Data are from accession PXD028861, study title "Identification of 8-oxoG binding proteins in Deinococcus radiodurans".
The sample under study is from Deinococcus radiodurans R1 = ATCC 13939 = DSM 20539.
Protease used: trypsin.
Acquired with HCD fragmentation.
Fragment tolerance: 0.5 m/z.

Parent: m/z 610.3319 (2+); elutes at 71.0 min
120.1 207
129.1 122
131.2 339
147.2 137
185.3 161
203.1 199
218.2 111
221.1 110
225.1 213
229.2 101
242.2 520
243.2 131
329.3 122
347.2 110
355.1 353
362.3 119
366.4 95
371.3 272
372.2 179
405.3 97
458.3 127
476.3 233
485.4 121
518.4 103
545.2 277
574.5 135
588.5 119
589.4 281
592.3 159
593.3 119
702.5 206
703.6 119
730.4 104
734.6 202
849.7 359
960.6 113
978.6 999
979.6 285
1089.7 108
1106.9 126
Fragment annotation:
y1 +K: 147.2
y2 +A: 218.2
y3 +E: 347.2
y4 +E: 476.3
y5 +L: 589.4
y6 +L: 702.5
y7 +F: 849.7
y8 +E: 978.6
b2 +IQ: 242.2
b3 +E: 371.3
b4 +F: 518.4
y3-H2O: 329.3
y4-H2O: 458.3
y8-H2O: 960.6
b2-NH3: 225.1
imm(F): 120.1
y6 M+1: 703.6
y8 M+1: 979.6
Possible sequences: {"IQEFLLEEAK": "99%"}
Modified residues: none
Chemical formula: C56H90N12O18
Theoretical neutral mass: 1218.6496 Da
Backbone bonds with an ion: 8 of 9
From protein: cysteine-S-conjugate beta-lyase (DR_1452, Q9RUD5)
Location: 343-352
Protein's organism: Deinococcus radiodurans